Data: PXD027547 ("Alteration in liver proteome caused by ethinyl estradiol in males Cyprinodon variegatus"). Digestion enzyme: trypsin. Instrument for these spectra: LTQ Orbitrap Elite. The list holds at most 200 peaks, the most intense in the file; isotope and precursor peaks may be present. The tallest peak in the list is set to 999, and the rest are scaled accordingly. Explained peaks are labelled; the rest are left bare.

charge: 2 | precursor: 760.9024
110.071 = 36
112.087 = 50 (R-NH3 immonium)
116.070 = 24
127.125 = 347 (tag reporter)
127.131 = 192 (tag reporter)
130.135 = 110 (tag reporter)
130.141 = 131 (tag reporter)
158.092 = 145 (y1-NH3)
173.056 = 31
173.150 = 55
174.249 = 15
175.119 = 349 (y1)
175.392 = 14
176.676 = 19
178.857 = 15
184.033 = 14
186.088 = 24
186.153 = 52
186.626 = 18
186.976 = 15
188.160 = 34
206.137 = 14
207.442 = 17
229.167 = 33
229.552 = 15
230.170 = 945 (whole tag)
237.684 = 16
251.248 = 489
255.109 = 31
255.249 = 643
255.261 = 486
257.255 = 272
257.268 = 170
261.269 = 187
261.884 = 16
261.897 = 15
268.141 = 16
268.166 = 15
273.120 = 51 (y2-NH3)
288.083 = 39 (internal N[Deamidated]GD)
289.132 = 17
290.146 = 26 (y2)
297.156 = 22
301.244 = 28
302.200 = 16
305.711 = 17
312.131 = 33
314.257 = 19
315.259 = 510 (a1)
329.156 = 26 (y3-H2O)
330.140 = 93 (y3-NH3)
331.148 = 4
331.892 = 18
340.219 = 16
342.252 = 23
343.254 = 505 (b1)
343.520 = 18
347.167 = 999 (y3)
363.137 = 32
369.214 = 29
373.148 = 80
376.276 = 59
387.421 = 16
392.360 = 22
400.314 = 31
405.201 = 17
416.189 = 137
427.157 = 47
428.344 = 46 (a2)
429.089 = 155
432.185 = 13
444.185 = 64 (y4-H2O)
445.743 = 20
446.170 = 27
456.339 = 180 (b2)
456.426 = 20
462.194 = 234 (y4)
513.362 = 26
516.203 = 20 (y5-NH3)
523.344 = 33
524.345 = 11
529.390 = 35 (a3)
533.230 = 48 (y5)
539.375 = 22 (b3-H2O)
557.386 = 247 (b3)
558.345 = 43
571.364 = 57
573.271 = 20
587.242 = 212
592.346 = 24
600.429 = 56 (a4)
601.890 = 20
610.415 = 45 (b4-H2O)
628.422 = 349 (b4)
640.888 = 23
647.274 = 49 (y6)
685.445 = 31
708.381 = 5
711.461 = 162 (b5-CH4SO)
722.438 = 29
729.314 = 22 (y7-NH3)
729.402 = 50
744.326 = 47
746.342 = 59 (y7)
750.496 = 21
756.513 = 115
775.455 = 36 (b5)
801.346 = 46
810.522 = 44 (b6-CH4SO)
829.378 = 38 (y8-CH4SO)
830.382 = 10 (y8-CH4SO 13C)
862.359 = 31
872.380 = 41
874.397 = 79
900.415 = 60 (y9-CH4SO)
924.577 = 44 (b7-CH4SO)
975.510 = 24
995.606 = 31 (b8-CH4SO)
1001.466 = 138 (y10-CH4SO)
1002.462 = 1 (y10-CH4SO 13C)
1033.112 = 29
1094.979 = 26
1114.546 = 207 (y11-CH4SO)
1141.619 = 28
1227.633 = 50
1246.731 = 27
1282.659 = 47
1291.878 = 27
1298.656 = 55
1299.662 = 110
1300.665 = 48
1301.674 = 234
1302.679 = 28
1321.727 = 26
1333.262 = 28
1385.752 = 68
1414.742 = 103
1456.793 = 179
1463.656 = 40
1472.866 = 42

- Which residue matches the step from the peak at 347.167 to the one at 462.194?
  They sit 115.027 apart, and that matches asparagine (N) with deamidation (residue mass 115.027).

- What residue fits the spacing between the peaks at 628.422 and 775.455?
  Measured gap 147.033 versus residue mass 147.035: a match to methionine (M) with oxidation.

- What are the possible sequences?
  [TMT6plex]-IITAM[Oxidation]VNAN[Deamidated]GDR
How sure: firm, 99%

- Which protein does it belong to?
  protein-glutamine gamma-glutamyltransferase (A0A3Q2CZ39), residues 218 to 229.

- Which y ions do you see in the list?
  y1, y2, y3, y4, y5, y6 and y7.